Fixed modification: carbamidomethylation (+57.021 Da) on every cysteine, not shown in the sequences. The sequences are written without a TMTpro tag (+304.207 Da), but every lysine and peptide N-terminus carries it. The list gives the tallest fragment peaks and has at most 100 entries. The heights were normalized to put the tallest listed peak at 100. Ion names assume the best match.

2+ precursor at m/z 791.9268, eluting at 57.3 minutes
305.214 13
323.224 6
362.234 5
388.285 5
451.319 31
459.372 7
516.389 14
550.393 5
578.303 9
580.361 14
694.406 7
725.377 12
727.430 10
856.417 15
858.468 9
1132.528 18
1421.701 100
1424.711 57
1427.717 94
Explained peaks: 451.319 -> y1 +K; 580.361 -> y2 +E; 727.430 -> y3 +F; 858.468 -> y4 +M; 362.234 -> b1 +G; 578.303 -> b3 +SE; 725.377 -> b4 +F; 856.417 -> b5 +M; 1132.528 -> b7 +FE; 305.214 -> tag ion
ID: GSEFMFEK (prob. 99%)
Monoisotopic mass: 1581.8358 Da
Share of listed intensity explained: 32%
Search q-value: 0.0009
Protein's organism: Homo sapiens
Observed mass: 1581.839 Da

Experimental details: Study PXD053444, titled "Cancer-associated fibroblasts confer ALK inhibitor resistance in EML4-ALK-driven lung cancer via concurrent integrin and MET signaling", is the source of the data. The sample was prepared from Homo sapiens. The study asks how cancer-associated fibroblasts make EML4-ALK-driven non-small cell lung cancer cells resistant to ALK kinase inhibitors. Cell-type-specific labelling with amino acid precursors (CTAP) was combined with TMTpro 16-plex expression proteomics to compare cancer cells in monoculture and in coculture with fibroblasts, treated with vehicle (DMSO) or an ALK inhibitor, with 4 replicates each. All runs here are high-pH fractions of one multiplexed pool. Digest: trypsin. Spectra were acquired on Q Exactive.